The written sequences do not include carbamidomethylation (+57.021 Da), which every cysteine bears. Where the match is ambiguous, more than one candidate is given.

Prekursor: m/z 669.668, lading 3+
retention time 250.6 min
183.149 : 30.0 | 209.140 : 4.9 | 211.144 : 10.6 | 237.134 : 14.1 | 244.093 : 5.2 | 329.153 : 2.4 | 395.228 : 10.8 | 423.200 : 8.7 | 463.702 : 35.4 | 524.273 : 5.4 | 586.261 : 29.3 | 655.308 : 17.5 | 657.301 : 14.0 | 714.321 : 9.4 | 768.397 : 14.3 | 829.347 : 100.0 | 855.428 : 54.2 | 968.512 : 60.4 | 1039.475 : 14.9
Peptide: HVDAYAGDPILSLMETFK - 99%
Formula: C91H139N21O28S
Share of listed intensity explained: 100%
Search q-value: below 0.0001
From protein: Aminotransferase (amaC, Q88GX7)
Protein positions: 4-21
Neutral mass: 2005.982 Da
Residues the ladder does not order: H1-V2, D3-A4, T16-K18
Matched peaks: {"183.15": "int(PI-CO)", "209.14": "a2", "211.14": "int(PI)", "237.13": "b2", "244.09": "int(AGD)", "329.15": "b6++", "395.23": "y3", "423.20": "b4", "463.70": "b9++", "524.27": "y4", "586.26": "b5", "655.31": "y5", "657.30": "b6", "714.32": "b7", "768.40": "y6", "829.35": "b8", "855.43": "y7", "968.51": "y8", "1039.48": "b10"}

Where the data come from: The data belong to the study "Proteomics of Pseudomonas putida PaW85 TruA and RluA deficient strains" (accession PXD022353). The sample originates from Pseudomonas putida KT2440. Enzyme: trypsin. Acquisition instrument: LTQ Orbitrap XL.